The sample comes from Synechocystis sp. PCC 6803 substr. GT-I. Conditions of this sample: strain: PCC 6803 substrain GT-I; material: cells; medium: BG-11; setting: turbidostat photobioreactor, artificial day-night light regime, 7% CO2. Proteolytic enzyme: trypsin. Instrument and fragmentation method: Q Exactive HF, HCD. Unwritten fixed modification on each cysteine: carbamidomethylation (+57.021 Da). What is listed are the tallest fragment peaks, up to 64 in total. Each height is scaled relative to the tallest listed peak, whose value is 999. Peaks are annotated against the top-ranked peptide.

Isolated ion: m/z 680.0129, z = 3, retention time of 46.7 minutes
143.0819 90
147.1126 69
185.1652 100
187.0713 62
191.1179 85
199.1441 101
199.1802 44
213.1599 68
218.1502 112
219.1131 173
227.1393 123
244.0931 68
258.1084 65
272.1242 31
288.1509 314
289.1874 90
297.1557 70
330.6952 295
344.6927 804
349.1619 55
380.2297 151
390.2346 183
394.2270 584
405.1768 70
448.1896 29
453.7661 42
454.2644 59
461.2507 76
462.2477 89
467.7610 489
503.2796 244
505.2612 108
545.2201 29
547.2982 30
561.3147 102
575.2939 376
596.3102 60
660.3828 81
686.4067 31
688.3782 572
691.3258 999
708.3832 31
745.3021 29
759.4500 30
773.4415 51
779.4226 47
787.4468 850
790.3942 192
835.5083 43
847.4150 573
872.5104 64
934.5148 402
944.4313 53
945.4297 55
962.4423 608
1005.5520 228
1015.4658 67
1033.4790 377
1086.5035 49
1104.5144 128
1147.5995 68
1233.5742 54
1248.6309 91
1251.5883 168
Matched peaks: 143.0819 is int AA | 147.1126 is y1 | 185.1652 is int IV-28 | 187.0713 is int AD | 191.1179 is int FA-28 | 199.1441 is a2 | 213.1599 is int IV | 218.1502 is y2 | 219.1131 is int FA | 227.1393 is b2 | 244.0931 is int ADG | 258.1084 is int AAD | 272.1242 is int DGV | 288.1509 is b5^2+ | 289.1874 is y3 | 344.6927 is b6^2+ | 349.1619 is int PHN | 390.2346 is y4 | 394.2270 is b7^2+ | 405.1768 is int FAAD | 461.2507 is b4 | 462.2477 is int PHNI | 467.7610 is b8^2+ | 503.2796 is b9^2+ | 505.2612 is y5 | 547.2982 is a5 | 561.3147 is int PHNIV | 575.2939 is b5 | 596.3102 is b11^2+ | 660.3828 is a6 | 688.3782 is b6 | 691.3258 is y7 | 708.3832 is int PHNIVF | 759.4500 is a7 | 787.4468 is b7 | 790.3942 is y8 | 847.4150 is y9 | 934.5148 is b8 | 944.4313 is y10-18 | 945.4297 is y10-18 isotope | 962.4423 is y10 | 1005.5520 is b9 | 1015.4658 is y11-18 | 1033.4790 is y11 | 1086.5035 is y12-18 | 1104.5144 is y12 | 1233.5742 is y13-18 | 1248.6309 is b12 | 1251.5883 is y13
Peptide call: [+26.0157]-LSPHNIVFAADGVDADTAAK
Conf.: favoured, 80%
Lower-ranked matches: another sequence or form - outside chance, 20%
Precursor neutral mass: 2037.017 Da